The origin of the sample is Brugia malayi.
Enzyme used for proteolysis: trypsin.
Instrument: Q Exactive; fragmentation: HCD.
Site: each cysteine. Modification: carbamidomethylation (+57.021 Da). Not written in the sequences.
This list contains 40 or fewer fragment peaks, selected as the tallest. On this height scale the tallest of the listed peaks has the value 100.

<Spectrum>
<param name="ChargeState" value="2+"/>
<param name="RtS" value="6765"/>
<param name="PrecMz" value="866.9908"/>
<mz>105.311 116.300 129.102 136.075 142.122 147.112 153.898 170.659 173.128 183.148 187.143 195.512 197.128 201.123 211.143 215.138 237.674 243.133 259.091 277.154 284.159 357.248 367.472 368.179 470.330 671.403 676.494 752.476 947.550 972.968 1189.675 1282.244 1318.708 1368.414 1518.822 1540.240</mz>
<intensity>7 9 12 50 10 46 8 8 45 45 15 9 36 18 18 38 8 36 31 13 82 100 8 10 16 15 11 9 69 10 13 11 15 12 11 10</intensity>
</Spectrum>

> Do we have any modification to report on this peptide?
Modifications to report: none.

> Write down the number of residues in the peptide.
Number of residues: 15.

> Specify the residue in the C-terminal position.
Lysine, i.e. K.

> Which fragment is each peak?
129.102 is y1-18, 136.075 is immonium Y, 147.112 is y1, 173.128 is int(SL-28), 183.148 is int(LP-28), 187.143 is a2, 197.128 is b2-18, 201.123 is int(SL), 211.143 is int(LP), 215.138 is b2, 243.133 is int(LE), 259.091 is int(EE), 277.154 is int(IY), 284.159 is b3-18, 357.248 is y3, 470.330 is y4, 671.403 is y6, 947.550 is y8, 1189.675 is y10, 1318.708 is y11, 1518.822 is y13

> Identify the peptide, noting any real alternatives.
ITSLEEIYLNSLPIK, confident, 99%

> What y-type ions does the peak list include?
y1, y3, y4, y6, y8, y10, y11 and y13.

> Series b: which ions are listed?
b2.

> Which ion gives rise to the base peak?
The peak at m/z 357.248 is the ion y3, which here means the last 3 residues (PIK), charge 1+.